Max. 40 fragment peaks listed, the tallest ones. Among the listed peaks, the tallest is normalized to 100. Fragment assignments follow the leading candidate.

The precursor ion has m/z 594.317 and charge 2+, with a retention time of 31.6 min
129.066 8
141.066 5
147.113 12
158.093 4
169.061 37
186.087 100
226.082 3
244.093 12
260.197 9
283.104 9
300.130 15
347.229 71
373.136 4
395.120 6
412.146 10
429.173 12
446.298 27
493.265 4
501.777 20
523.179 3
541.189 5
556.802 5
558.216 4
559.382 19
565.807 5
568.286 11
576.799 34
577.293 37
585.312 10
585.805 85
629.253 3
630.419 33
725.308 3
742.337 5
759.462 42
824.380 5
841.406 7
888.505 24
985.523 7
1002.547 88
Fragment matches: 147.113 is y(1) +K, 260.197 is y(2) +L, 347.229 is y(3) +S, 446.298 is y(4) +V, 559.382 is y(5) +L, 630.419 is y(6) +A, 759.462 is y(7) +E, 888.505 is y(8) +E, 1002.547 is y(9) +N, 501.777 is y(9)(2+), 565.807 is y(10)(2+) +Q, 186.087 is b(2) +GQ, 300.130 is b(3) +N, 429.173 is b(4) +E, 558.216 is b(5) +E, 629.253 is b(6) +A, 742.337 is b(7) +L, 841.406 is b(8) +V, 985.523 is y(9)-NH3, 493.265 is y(9)-NH3(2+), 556.802 is y(10)-H2O(2+), 169.061 is b(2)-NH3, 283.104 is b(3)-NH3, 412.146 is b(4)-NH3, 541.189 is b(5)-NH3, 725.308 is b(7)-NH3, 824.380 is b(8)-NH3, 158.093 is a(2), 585.312 is precursor-H2O(2+), 585.805 is precursor-NH3(2+), 226.082 is internal NE-H2O, 244.093 is internal NE, 373.136 is internal NEE
Proposed sequence: GQNEEALVSLK
Probability correct: 0.99
Mods: none | Calculated mass: 1186.6194 Da | Backbone bonds with an ion: 10 of 10 | Precursor neutral mass: 1186.619 Da | Residues the ladder does not order: none

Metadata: Fragment ions were generated by HCD. The sample consists of synthetic peptides.